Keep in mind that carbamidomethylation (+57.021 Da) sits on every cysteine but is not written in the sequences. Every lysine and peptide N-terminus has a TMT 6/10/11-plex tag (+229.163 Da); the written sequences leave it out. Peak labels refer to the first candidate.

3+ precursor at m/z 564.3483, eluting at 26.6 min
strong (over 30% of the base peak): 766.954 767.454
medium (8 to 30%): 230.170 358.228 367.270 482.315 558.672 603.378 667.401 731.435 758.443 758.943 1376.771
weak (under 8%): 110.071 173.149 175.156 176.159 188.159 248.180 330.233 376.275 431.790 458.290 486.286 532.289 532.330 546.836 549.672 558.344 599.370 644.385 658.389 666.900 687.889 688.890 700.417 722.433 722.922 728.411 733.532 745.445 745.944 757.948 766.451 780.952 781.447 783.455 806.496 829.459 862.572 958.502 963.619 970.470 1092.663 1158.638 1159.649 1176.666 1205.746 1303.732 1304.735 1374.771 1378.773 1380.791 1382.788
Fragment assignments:
230.170	whole tag
330.233	a1
358.228	b1
367.270	y2^2
376.275	y1
431.790	y3^2
458.290	a2
482.315	y4^2
486.286	b2
546.836	y5^2
558.344	precursor-H2O^3
558.672	precursor-NH3^3
599.370	b3
603.378	y6^2
658.389	b7^2
667.401	y7^2
700.417	a4
728.411	b4
733.532	y2
829.459	b5
862.572	y3
958.502	b6
963.619	y4
1092.663	y5
1205.746	y6
Proposed peptide: QQLETEKK
Conf.: 99%
Other possibilities: n/a
Modified residues: only the fixed ones
Precursor mass error: -0.2 ppm
Explained intensity: 38%
Cleavages seen: 7 of 7
Protein match: FERM domain-containing protein (EZR, A0ABI7YAY9)
Protein positions: 321-328
Protein's organism: Felis catus
Measured neutral mass: 1690.023 Da
Residues whose order the peaks leave open: none

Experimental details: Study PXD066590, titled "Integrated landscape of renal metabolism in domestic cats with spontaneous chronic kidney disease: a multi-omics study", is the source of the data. The sample was taken from Felis catus. Conditions of this sample: material: kidney cortex. The protease used was trypsin. The measurements were made on Orbitrap Fusion Lumos.